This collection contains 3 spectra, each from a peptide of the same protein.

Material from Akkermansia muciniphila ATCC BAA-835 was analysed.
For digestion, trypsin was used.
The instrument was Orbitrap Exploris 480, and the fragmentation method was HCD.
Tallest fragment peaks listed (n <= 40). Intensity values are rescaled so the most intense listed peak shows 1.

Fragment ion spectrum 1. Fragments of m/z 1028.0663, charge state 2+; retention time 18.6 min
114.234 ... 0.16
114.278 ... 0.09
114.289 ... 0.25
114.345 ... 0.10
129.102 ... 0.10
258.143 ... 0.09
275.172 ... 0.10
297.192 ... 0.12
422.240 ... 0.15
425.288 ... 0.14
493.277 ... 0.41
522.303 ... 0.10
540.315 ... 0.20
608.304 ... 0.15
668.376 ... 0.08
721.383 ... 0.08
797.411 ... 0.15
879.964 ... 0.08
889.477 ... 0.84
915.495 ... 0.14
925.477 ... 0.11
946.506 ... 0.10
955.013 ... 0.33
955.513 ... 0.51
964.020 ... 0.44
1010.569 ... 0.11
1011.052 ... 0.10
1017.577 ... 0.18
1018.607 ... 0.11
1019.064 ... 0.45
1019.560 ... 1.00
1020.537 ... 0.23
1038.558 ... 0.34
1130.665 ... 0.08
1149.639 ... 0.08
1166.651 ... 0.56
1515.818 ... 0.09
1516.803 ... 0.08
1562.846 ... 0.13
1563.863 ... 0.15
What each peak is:
275.172: y2 +QK
422.240: y3 +F
493.277: y4 +A
608.304: y5 +D
721.383: y6 +L
889.477: y8 +PA
1017.577: y9 +K
1130.665: y10 +L
1515.818: y13 +QEQ
879.964: y15++ +KD
915.495: y16++ +A
964.020: y17++ +P
297.192: b3 +KPA
425.288: b4 +K
540.315: b5 +D
668.376: b6 +Q
797.411: b7 +E
925.477: b8 +Q
1038.558: b9 +L
1166.651: b10 +K
1562.846: b14
955.013: b17++ +AFQ
129.102: y1-H2O
258.143: y2-NH3
955.513: y17-NH3++
522.303: b5-H2O
1020.537: b9-H2O
1149.639: b10-NH3
946.506: b17-NH3++
1010.569: a9
1019.064: p-H2O++
1019.560: p-NH3++
Matches: {"KPAKDQEQLKPALDAFQK": "99%"}

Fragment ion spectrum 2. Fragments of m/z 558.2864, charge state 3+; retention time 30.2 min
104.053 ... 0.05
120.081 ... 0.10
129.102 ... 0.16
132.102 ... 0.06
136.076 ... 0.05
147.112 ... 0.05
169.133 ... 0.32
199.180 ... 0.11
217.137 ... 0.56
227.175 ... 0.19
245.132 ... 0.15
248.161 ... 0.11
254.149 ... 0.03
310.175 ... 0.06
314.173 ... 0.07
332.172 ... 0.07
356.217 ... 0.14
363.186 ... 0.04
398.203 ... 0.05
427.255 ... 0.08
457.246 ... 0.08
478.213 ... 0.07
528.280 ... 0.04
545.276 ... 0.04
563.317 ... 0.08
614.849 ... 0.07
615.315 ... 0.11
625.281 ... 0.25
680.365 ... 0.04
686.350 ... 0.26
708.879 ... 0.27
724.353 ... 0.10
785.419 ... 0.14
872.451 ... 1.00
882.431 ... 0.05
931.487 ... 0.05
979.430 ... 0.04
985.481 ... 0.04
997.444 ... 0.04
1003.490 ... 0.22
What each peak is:
147.112: y1 +K
248.161: y2 +T
363.186: y3 +D
478.213: y4 +D
625.281: y5 +F
724.353: y6 +V
997.444: y9 +DGT
563.317: b5
129.102: y1-H2O
979.430: y9-H2O
931.487: b9-H2O
120.081: imm F
136.076: imm Y
Matches: {"YKGTLLDGTVFDDTK": "99%"}
Probable second peptide in the scan: IMSVASAFYK, charge 2, m/z 558.79; its peaks: b2 245.132, y2 310.175, y3 457.246, y4 528.280, y5 615.315, y6 686.350, y7 785.419, y8 872.451, y9 1003.490

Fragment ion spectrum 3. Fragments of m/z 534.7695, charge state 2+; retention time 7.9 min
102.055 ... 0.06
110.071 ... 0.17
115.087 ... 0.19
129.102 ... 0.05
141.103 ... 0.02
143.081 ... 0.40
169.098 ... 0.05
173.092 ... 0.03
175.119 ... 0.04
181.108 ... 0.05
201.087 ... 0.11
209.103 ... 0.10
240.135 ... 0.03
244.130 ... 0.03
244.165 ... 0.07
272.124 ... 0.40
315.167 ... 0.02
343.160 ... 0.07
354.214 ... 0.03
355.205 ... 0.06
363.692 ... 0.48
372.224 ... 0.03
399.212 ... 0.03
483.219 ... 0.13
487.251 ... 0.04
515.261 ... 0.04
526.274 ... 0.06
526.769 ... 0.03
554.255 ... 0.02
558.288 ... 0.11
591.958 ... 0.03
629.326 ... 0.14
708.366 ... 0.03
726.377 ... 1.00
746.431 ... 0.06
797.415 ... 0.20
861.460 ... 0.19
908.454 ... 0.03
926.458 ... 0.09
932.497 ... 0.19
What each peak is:
244.165: y2 +PK
372.224: y3 +Q
487.251: y4 +D
558.288: y5 +A
629.326: y6 +A
315.167: y6++
726.377: y7 +P
363.692: y7++
797.415: y8 +A
399.212: y8++
926.458: y9 +E
143.081: b2 +AA
272.124: b3 +E
343.160: b4 +A
129.102: y1-H2O
354.214: y3-H2O
708.366: y7-H2O
908.454: y9-H2O
115.087: a2
244.130: a3
141.103: int(AP-CO)
169.098: int(AP)
173.092: int(AE-CO)
201.087: int(AE)
240.135: int(APA)
483.219: int(PAADQ)
102.055: imm E
Matches: {"AAEAPAADQPK": "99%"}

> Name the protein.
Peptidyl-prolyl cis-trans isomerase (Amuc_1282, B2URM2).

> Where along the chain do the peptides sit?
AAEAPAADQPK (26-36), KPAKDQEQLKPALDAFQK (91-108), YKGTLLDGTVFDDTK (172-186).

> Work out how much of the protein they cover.
They account for 44 of the protein's 277 residues (16%).